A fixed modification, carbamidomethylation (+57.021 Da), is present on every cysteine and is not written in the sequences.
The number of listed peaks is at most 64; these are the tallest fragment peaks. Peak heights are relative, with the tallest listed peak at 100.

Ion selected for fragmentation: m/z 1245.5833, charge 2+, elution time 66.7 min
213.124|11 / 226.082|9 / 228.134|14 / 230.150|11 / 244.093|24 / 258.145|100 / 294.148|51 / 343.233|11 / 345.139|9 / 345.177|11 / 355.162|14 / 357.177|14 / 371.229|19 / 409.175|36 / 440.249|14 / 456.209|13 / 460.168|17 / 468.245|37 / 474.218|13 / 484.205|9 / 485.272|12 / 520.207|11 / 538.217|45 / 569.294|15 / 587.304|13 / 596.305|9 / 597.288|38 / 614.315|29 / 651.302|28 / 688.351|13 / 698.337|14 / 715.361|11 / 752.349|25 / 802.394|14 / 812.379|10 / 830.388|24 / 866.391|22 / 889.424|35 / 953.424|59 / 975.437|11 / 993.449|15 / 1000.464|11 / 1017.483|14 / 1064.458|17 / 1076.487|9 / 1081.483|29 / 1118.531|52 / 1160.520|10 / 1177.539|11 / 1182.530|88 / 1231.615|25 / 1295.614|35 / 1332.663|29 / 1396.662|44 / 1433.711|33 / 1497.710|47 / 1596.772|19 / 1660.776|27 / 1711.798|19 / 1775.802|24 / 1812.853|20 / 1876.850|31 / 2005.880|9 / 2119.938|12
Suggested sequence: SGLLNETDYTTLTQSNTLEDM(+15.99)K [0.99]
Mods: oxidation on M21; Calculated mass: 2489.1479 Da; Error: +1.7 ppm; Share of listed intensity explained: 94%; Bond coverage: 18 of 21; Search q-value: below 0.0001; Order not shown by the fragments: S1-L3, M21-K22
Peak labels:
internal-NE-18: 226.08
internal-LN: 228.13
a3: 230.15
internal-NE: 244.09
b3: 258.15
y2: 294.15
a4: 343.23
internal-NET: 345.14
y3-64: 345.18
internal-LNE: 357.18
b4: 371.23
y3: 409.18
internal-NETD: 460.17
b5-17: 468.25
y4-64: 474.22
b5: 485.27
y4-18: 520.21
y4: 538.22
y5-64: 587.30
b6-18: 596.31
b6-17: 597.29
b6: 614.32
y5: 651.30
y6-64: 688.35
b7-17: 698.34
b7: 715.36
y6: 752.35
a8: 802.39
b8-18: 812.38
b8: 830.39
y7: 866.39
y8-64: 889.42
y8: 953.42
b9-18: 975.44
b9: 993.45
y9-64: 1017.48
y9-17: 1064.46
b10-18: 1076.49
y9: 1081.48
y10-64: 1118.53
b11-18: 1177.54
y10: 1182.53
y11-64: 1231.62
y11: 1295.61
y12-64: 1332.66
y12: 1396.66
y13-64: 1433.71
y13: 1497.71
y14-64: 1596.77
y14: 1660.78
y15-64: 1711.80
y15: 1775.80
y16-64: 1812.85
y16: 1876.85
y17: 2005.88
y18: 2119.94

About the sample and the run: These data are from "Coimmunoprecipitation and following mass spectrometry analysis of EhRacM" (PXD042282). The sample was prepared from Entamoeba histolytica HM-1:IMSS. Sample conditions: strain: HM-1:IMSS; material: trophozoites; genotype: HA-EhRacM overexpression; treatment: DSP crosslinking; medium: BIS medium; extract: anti-HA co-immunoprecipitation eluate. Digest: trypsin. Instrument for these spectra: Orbitrap Fusion Lumos.